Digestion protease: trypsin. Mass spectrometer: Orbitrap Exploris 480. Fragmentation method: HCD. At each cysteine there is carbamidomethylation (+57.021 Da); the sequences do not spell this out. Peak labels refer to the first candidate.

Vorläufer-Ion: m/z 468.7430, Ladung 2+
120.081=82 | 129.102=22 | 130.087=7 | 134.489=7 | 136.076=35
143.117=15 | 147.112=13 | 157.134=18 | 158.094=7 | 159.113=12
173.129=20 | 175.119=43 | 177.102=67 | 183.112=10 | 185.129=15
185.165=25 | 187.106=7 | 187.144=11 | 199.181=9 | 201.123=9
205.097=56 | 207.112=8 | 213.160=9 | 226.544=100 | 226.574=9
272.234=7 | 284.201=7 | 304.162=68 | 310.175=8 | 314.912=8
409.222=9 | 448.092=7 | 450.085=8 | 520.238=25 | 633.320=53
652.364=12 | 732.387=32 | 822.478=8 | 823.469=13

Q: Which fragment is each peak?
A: 120.081 (Imm-F); 304.162 (b3); 177.102 (a2); 205.097 (b2); 633.320 (b6); 175.119 (y1); 732.387 (y6); 520.238 (y4); 185.165 (VI-CO internal); 213.160 (VI internal); 158.094 (y1-NH3)

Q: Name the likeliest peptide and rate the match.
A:
#1 GFVITDER (high, 95%)

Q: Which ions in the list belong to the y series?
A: y1, y4 and y6.